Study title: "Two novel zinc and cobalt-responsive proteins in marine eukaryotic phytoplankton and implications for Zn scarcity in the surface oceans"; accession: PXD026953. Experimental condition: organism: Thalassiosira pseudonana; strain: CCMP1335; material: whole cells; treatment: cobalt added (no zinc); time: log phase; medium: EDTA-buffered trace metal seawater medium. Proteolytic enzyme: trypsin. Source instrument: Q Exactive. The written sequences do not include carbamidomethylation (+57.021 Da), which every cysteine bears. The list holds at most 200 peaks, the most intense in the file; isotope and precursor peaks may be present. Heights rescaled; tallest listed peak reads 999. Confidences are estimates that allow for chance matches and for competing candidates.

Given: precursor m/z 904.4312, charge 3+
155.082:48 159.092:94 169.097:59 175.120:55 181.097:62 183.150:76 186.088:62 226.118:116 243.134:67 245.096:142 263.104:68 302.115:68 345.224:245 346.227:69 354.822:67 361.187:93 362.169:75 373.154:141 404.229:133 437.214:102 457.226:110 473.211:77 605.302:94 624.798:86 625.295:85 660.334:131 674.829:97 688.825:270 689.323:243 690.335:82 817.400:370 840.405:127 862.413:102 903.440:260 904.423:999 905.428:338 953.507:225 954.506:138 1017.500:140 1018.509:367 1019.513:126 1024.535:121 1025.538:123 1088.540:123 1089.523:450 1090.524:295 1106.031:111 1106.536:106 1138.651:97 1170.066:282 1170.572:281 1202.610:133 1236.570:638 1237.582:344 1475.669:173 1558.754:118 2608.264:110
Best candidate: AGPM(+15.99)GAVFRPDNFVFGQSGAGNNWAK - 90%
Theoretical neutral mass: 2710.2711 Da; Precursor error: +0.3 ppm; Intensity explained: 46%; Backbone bonds with an ion: 9 of 25; Neutral mass: 2710.272 Da; Order taken from the database: A1-P3, G5-A6, V7-F13, Q17-S18, G19-N23, W24-K26
Fragment matches:
155.082	internal-GP
159.092	W immonium
186.088	internal-GQ
226.118	b3
245.096	internal-PM(+15.99)
302.115	internal-GPM(+15.99)
361.187	internal-NFV
373.154	b4
404.229	y3
437.214	b6-CH4SO
688.825	b13(2+)
689.323	b13(2+) isotope
817.400	y8
840.405	b16(2+)
1089.523	y11
1090.524	y11 isotope
1106.031	y20(2+)
1106.536	y20(2+) isotope
1170.066	y22(2+)
1170.572	y22(2+) isotope
1236.570	y12
1237.582	y12 isotope